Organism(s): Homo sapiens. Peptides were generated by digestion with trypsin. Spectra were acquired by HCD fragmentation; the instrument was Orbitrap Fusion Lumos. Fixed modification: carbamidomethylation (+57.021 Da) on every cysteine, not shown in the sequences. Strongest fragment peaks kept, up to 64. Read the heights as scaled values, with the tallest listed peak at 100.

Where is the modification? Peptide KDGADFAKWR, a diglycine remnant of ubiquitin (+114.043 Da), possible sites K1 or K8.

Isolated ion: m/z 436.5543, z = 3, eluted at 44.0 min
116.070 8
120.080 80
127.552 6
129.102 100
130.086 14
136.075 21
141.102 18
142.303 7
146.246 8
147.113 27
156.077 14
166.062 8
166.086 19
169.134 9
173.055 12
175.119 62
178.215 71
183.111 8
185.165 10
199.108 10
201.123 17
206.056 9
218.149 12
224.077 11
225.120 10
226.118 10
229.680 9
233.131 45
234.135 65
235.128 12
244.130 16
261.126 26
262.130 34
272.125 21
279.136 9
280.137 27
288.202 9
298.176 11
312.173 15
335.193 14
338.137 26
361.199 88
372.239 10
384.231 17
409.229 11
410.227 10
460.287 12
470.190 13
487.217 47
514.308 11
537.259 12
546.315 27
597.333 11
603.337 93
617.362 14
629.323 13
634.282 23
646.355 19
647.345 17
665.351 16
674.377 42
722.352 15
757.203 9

With the modification at K8, the peptide reads KDGADFAK[GG]WR. Looking at b5 at 487.217, y3 at 603.337 and y4 at 674.377, the match is with K8, not with K1.

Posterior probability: 0.99
What each peak is:
175.119,y1
361.199,y2
603.337,y3
674.377,y4
244.130,b2
487.217,b5
634.282,b6
226.118,b2-H2O
470.190,b5-NH3
120.080,imm F